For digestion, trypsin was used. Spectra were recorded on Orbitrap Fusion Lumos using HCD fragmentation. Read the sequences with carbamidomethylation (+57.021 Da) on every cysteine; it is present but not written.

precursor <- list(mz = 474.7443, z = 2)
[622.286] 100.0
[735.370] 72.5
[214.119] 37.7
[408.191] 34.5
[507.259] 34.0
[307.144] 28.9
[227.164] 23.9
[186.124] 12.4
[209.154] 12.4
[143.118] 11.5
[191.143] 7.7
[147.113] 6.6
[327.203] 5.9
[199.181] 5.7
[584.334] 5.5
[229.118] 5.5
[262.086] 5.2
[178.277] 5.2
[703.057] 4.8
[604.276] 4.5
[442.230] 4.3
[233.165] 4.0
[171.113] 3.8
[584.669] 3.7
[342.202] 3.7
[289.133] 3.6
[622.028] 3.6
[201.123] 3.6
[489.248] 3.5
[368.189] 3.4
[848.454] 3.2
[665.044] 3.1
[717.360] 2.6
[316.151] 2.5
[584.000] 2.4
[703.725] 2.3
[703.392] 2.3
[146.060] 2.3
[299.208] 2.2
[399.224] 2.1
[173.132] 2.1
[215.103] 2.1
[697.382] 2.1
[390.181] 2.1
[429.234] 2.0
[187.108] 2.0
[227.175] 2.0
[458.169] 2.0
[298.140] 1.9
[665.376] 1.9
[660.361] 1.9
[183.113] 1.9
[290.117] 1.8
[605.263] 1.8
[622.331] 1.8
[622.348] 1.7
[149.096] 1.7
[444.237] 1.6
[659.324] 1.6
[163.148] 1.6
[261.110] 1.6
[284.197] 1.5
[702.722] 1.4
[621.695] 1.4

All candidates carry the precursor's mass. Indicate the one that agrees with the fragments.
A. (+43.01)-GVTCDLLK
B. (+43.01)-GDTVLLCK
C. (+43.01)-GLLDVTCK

C; (+43.01)-GLLDVTCK. Matched b and y ions by option: 2 for A, 3 for B and 11 for C.

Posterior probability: 0.90
Matched peaks: 147.113: y1 | 183.113: VT-H2O internal | 186.124: a2 | 187.108: DV-CO internal | 199.181: LL-CO internal | 201.123: VT internal | 214.119: b2 | 215.103: DV internal | 227.175: LL internal | 229.118: LD internal | 262.086: TC internal | 289.133: y2-H2O | 290.117: y2-NH3 | 298.140: DVT-H2O internal | 299.208: a3 | 307.144: y2 | 316.151: DVT internal | 327.203: b3 | 342.202: LLD internal | 368.189: y6^2+ | 390.181: y3-H2O | 408.191: y3 | 429.234: LDVT internal | 442.230: b4 | 489.248: y4-H2O | 507.259: y4 | 604.276: y5-H2O | 605.263: y5-NH3 | 622.286: y5 | 717.360: y6-H2O | 735.370: y6 | 848.454: y7